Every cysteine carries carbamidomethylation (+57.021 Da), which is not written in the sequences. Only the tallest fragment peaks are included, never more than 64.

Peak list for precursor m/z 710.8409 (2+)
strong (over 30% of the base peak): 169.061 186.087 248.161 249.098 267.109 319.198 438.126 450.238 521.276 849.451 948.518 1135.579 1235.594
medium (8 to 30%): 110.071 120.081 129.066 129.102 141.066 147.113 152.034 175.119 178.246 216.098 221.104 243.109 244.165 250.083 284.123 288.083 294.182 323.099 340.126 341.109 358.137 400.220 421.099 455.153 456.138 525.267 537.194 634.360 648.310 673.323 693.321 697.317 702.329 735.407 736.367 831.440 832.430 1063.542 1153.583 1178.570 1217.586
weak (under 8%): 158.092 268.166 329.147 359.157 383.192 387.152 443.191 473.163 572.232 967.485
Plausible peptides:
- GQGDDVNTIAMATK 99%
Explained intensity: 66%
Bond coverage: 12 of 13
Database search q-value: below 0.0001
Observed mass: 1419.667 Da
Ion assignments: 147.113 y(1) | 248.161 y(2) | 319.198 y(3) | 450.238 y(4) | 521.276 y(5) | 634.360 y(6) | 735.407 y(7) | 849.451 y(8) | 948.518 y(9) | 1063.542 y(10) | 1178.570 y(11) | 1235.594 y(12) | 186.087 b(2) | 243.109 b(3) | 358.137 b(4) | 473.163 b(5) | 572.232 b(6) | 129.102 y(1)-18 | 831.440 y(8)-18 | 832.430 y(8)-17 | 1217.586 y(12)-18 | 673.323 y(13)-18(2+) | 169.061 b(2)-17 | 340.126 b(4)-18 | 341.109 b(4)-17 | 455.153 b(5)-18 | 456.138 b(5)-17 | 158.092 a(2) | 702.329 prec-17(2+) | 216.098 int(NT) | 288.083 int(GDD) | 329.147 int(DVN) | 387.152 int(GDDV) | 400.220 int(NTIA)

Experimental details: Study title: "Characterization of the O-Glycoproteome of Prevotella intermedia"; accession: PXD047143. Sampled organism(s): Prevotella intermedia ATCC 25611 = DSM 20706. The sample: strain: ATCC 25611. Enzyme: trypsin. These spectra were measured on Orbitrap Fusion Lumos.